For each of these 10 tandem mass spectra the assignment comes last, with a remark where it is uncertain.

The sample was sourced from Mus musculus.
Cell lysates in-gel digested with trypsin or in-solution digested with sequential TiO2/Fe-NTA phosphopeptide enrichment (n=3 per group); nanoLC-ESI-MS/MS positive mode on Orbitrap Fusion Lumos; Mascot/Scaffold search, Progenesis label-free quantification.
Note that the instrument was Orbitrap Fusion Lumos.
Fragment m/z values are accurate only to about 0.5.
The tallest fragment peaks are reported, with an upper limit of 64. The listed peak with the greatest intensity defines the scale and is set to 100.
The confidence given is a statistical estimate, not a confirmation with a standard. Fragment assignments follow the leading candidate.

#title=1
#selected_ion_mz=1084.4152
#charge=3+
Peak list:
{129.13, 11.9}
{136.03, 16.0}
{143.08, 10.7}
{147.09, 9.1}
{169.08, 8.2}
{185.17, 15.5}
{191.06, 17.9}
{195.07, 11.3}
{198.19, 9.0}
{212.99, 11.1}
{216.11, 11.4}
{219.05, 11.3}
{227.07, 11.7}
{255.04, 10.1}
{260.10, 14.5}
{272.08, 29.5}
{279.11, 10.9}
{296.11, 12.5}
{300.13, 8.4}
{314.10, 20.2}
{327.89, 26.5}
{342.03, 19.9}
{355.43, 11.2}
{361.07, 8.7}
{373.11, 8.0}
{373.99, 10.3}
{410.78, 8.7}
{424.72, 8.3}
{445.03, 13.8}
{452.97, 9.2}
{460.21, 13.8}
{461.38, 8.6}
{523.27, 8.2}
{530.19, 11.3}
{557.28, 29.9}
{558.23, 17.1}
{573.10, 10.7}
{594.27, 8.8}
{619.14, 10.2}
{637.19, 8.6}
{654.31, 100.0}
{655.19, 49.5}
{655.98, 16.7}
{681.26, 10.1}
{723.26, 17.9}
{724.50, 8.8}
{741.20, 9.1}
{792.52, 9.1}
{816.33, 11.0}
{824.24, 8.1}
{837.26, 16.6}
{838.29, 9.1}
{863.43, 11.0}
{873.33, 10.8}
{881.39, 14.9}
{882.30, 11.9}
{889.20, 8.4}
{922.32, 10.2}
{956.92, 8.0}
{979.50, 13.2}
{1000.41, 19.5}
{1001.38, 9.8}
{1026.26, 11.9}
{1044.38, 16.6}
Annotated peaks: -
Candidates, best first: unknown

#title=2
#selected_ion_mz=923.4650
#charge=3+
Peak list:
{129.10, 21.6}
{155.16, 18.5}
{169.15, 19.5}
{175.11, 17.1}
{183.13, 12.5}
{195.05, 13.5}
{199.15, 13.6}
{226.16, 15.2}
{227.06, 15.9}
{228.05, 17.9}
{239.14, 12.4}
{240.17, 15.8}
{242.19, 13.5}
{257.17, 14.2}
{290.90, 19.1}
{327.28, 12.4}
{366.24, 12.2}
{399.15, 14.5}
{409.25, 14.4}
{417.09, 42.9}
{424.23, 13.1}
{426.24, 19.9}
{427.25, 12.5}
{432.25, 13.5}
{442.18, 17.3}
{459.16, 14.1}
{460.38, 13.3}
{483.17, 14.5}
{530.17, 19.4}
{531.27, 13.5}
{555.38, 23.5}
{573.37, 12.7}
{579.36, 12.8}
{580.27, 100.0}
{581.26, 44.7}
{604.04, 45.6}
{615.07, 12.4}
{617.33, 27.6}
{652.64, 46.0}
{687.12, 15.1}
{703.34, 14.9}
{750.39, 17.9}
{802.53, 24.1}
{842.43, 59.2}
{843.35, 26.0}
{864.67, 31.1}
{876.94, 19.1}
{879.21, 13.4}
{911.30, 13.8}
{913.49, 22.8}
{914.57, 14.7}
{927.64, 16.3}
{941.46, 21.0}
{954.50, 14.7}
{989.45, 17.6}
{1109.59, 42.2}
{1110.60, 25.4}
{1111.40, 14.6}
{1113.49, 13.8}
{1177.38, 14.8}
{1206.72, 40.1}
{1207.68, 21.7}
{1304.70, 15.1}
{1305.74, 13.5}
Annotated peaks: -
Candidates, best first: no reliable match

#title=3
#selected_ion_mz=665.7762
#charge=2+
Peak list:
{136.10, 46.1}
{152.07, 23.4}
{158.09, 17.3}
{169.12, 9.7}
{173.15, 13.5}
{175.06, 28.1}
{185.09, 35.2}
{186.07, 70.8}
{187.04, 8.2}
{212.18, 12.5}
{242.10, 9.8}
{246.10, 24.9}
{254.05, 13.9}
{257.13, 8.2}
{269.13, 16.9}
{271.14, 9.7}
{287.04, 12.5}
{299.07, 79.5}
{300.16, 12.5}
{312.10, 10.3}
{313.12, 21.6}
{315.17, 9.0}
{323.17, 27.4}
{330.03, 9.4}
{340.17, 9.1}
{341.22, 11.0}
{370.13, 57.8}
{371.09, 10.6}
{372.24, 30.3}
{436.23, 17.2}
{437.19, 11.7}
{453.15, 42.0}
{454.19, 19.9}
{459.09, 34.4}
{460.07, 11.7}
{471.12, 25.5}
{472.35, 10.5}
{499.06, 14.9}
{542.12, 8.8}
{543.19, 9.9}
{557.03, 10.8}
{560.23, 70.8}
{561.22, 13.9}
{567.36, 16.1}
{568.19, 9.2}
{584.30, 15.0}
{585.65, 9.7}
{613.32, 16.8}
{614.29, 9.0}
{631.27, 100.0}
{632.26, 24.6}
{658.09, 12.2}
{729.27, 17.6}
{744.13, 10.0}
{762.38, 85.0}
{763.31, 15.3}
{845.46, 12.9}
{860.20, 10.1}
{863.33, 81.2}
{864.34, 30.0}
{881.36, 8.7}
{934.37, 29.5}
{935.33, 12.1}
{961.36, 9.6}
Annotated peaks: y1 175.06; y2 246.10; y5 557.03; y6 658.09; y7 729.27; y8 860.20; y9 961.36; b2 185.09; b3 299.07; b4 370.13; b5 471.12; y1-17 158.09; y3-98 315.17; y4-98 372.24; y5-98 459.09; y6-98 560.23; y7-98 631.27; y8-98 762.38; y9-98 863.33; y10-98 934.37; b5-18 453.15; b6-18 584.30; a3 271.14; b4 iso1 371.09; y5-98 iso1 460.07; y6-98 iso1 561.22; y7-98 iso1 632.26; y8-98 iso1 763.31; y9-98 iso1 864.34; y10-98 iso1 935.33
Candidates, best first:
#1 [+42.0106]-AANATMATSGS[+79.9663]AR	0.85
#2 [+42.0106]-AANATMATS[+79.9663]GSAR	0.15
Calculated monoisotopic mass: 1329.5384 Da | Error: -0.4 ppm | Share of listed intensity explained: 64% | Order not shown by the fragments: A1-A2, S9-S11

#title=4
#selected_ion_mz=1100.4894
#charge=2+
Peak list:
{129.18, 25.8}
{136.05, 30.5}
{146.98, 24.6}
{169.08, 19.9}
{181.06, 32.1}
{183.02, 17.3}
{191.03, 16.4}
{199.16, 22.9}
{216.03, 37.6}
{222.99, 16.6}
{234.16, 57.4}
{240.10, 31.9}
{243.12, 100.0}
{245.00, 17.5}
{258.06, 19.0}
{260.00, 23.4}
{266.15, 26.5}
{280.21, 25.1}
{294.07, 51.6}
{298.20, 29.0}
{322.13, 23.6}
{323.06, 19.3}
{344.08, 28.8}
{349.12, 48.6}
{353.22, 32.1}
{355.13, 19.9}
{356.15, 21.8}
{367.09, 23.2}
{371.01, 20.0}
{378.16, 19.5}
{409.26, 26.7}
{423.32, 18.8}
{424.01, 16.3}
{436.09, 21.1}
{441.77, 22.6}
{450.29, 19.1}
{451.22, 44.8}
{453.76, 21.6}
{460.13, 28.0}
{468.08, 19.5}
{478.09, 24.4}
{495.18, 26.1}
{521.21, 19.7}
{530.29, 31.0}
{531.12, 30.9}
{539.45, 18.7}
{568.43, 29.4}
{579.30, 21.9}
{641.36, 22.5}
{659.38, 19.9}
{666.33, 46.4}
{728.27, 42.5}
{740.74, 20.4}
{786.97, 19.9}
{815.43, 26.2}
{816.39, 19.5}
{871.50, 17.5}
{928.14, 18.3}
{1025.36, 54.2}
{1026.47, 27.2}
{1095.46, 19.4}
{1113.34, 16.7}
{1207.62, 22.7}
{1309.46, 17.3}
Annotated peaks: y1 146.98; y2 234.16; y3 349.12; y4 478.09; y5 641.36; y6 728.27; y7 815.43; y9 1025.36; b3 322.13; b4 451.22; b5 579.30; b6 666.33; y1-18 129.18; y11-98 1207.62; b2-18 191.03; a2 181.06; a3 294.07; a4 423.32; Y immonium 136.05; y9 iso1 1026.47
Candidates, best first:
#1 [-17.0265]-QPLEQSQTIS[+79.9663]PLSSYEDSK	0.80
#2 [-17.0265]-QPLEQSQT[+79.9663]ISPLSSYEDSK	0.20

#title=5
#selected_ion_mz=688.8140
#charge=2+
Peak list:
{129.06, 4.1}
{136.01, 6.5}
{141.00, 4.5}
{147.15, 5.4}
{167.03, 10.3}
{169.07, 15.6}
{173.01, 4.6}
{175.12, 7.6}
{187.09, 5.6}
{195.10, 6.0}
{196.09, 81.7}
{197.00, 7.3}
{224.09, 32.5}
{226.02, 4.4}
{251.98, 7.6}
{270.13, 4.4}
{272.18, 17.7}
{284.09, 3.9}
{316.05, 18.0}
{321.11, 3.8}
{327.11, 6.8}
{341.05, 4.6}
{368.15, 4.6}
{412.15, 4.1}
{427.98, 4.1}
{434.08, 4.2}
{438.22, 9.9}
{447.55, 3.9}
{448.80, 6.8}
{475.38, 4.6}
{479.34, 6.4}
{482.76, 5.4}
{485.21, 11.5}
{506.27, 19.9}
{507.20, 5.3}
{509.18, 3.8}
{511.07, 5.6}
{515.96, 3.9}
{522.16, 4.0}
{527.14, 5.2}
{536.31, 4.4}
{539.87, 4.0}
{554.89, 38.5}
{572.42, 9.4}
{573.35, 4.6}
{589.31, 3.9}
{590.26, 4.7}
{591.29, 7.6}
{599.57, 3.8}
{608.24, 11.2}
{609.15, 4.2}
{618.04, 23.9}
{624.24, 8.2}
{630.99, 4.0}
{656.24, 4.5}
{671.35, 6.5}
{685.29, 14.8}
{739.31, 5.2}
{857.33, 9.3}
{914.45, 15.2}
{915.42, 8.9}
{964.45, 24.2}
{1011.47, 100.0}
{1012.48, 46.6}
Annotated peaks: y1 175.12; y5 485.21; y6 572.42; y7 685.29; y9 857.33; y10 914.45; y11 1011.47; y11^2+ 506.27; y12^2+ 554.89; y13-98^2+ 589.31; y6 iso1 573.35; y10 iso1 915.42; y11 iso1 1012.48
Candidates, best first:
#1 TS[+79.9663]PPGGDLSPAAAR	0.95
#2 T[+79.9663]SPPGGDLSPAAAR	0.05
Calculated monoisotopic mass: 1375.6133 Da | Error: +0.1 ppm | Share of listed intensity explained: 39% | Order not shown by the fragments: T1-S2, G6-D7, P10-A13

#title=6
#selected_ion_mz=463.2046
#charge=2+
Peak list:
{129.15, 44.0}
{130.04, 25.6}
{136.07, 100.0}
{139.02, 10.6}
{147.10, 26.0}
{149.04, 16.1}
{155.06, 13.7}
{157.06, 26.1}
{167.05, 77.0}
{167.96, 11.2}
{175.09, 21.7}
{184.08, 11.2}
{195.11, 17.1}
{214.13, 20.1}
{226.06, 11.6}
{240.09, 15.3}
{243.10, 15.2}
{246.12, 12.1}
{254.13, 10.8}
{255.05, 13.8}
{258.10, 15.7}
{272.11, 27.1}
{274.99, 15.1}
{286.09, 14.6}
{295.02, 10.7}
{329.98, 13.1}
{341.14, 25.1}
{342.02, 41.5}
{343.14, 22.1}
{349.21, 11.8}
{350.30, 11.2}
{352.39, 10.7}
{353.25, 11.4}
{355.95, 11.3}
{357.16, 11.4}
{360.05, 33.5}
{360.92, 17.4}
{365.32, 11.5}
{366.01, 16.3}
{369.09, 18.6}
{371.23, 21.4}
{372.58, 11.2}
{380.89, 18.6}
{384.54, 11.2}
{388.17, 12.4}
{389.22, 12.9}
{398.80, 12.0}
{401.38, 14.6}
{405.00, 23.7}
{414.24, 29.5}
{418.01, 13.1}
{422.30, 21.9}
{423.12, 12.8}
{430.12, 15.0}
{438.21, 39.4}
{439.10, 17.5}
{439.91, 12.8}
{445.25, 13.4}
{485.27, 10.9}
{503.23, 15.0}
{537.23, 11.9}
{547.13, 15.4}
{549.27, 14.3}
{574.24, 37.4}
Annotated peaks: y1 147.10; y3 388.17; y4 503.23; y5 574.24; b2 255.05; y1-18 129.15; b2-98 157.06; b3-98 254.13
Candidates, best first:
#1 SS[+79.9663]PADLQK	0.80
#2 S[+79.9663]SPADLQK	0.20

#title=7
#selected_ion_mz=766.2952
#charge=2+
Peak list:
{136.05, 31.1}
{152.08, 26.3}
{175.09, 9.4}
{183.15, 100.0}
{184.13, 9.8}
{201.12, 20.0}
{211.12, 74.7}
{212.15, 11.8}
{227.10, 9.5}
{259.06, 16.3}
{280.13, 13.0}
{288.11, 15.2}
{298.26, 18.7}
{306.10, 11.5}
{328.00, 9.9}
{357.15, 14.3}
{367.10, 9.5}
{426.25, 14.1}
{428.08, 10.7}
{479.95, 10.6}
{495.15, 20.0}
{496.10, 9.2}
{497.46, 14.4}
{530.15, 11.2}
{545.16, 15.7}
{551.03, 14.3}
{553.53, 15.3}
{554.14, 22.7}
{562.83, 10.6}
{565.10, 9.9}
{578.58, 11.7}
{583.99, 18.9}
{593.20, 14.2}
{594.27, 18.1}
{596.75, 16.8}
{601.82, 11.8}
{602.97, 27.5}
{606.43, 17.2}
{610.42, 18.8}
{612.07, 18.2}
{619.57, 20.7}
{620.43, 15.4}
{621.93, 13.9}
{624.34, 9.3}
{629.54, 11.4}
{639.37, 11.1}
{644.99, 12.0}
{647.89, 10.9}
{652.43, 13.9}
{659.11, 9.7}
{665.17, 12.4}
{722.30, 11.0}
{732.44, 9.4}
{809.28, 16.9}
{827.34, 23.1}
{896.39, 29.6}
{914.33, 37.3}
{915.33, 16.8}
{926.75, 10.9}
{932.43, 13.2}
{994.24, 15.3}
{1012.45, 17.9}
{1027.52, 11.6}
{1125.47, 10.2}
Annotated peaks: y2 288.11; b2 211.12; b7 722.30; y3-98 357.15; b3-18 306.10; b7-98 624.34; a2 183.15
Candidates, best first:
#1 LPIS[+79.9663]SGST[+79.9663]SSS[+79.9663]RI	0.25
#2 LPISS[+79.9663]GST[+79.9663]SSS[+79.9663]RI	0.10
#3 LPIS[+79.9663]SGST[+79.9663]S[+79.9663]SSRI	0.05
#4 LPIS[+79.9663]SGSTSS[+79.9663]S[+79.9663]RI	0.05

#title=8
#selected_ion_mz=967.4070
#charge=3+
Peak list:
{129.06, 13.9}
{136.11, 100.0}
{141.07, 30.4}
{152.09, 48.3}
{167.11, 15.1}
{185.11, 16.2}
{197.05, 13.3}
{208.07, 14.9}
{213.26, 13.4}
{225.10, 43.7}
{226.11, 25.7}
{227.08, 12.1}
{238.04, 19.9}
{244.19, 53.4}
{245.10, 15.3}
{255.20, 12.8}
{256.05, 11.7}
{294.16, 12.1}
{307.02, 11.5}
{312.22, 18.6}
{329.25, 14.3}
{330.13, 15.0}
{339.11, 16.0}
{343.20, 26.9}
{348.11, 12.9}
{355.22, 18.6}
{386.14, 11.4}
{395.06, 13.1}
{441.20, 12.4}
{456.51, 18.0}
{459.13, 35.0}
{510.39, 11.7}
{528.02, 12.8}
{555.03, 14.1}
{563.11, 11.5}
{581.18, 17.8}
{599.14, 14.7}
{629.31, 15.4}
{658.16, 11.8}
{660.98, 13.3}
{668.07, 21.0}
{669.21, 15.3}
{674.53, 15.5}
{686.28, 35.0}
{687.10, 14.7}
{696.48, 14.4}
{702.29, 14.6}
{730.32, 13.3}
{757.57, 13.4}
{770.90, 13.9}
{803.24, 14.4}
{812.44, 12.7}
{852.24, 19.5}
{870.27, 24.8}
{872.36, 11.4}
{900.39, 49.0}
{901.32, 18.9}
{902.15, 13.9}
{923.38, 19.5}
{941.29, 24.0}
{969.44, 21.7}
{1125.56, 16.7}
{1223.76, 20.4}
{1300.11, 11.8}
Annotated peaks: y2 244.19; y4 459.13; y6 702.29; y7 803.24; y8 900.39; b2 225.10; b3 312.22; b6 599.14; b7 686.28; b9 870.27; b10 941.29; y1-18 129.06; y3-17 355.22; y9-98 969.44; b3-18 294.16; b6-18 581.18; b10-18 923.38; a2 197.05; b4 or y4-18 441.20; b5 or b11^2+ 528.02; b7 iso1 687.10; y8 iso1 901.32
Candidates, best first:
#1 SHSESASPSALSSS[+79.9663]PNNLS[+79.9663]PTGWSQPK	0.50
#2 SHSESASPSALS[+79.9663]SSPNNLS[+79.9663]PTGWSQPK	0.20
#3 SHSESASPSALSS[+79.9663]SPNNLS[+79.9663]PTGWSQPK	0.15

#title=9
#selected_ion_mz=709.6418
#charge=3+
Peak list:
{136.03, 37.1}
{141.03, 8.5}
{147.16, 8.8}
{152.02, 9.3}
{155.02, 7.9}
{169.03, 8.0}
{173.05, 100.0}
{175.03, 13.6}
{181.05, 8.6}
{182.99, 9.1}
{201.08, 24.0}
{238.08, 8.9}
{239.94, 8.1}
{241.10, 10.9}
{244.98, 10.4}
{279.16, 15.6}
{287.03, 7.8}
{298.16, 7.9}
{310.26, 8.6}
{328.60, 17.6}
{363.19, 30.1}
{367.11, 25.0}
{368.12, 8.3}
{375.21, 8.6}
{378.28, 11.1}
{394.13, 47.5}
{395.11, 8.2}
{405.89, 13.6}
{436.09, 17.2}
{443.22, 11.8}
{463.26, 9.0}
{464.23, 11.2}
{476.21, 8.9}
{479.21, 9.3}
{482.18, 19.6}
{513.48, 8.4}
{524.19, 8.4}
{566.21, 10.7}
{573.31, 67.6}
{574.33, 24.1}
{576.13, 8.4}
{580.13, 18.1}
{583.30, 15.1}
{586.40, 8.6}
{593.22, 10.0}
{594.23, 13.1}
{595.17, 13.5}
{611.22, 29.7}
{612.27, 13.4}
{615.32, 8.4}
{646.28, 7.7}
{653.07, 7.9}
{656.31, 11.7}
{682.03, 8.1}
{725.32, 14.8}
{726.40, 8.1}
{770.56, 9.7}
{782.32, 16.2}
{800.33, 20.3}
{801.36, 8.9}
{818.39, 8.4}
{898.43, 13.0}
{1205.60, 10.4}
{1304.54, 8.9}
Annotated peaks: -
Candidates, best first: unidentified

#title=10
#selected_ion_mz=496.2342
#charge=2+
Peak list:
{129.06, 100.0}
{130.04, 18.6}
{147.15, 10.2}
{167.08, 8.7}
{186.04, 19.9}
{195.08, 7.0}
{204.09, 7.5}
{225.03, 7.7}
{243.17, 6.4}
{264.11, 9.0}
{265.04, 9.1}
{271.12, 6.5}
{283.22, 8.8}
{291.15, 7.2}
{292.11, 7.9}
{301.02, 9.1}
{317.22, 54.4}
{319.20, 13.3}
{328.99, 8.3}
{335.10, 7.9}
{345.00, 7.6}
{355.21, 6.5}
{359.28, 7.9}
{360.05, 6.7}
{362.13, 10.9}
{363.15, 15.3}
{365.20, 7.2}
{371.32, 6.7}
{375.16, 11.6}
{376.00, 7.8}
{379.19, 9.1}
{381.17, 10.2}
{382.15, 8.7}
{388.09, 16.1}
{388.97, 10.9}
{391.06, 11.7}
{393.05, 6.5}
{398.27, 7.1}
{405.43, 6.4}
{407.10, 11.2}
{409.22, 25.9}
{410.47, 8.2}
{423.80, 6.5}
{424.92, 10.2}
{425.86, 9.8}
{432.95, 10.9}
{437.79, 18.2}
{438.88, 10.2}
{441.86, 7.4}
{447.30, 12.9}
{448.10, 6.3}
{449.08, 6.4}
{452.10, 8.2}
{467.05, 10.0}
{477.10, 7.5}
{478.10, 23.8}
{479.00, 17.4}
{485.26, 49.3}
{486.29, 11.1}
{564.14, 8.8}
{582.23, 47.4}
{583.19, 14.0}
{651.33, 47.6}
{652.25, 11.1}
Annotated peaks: y1 147.15; y2 204.09; y3 291.15; y4 388.09; y5 485.26; y7^2+ 375.16; b3 243.17; y1-18 129.06; y2-18 186.04; y7-98 651.33; b3-18 225.03; b5-98 409.22; precursor-98^2+ 447.30; y5 iso1 486.29
Candidates, best first:
#1 GGKPS[+79.9663]PPSGK	0.99
Calculated monoisotopic mass: 990.4536 Da | Error: +0.3 ppm | Share of listed intensity explained: 37% | Order not shown by the fragments: G1-K3, P4-S5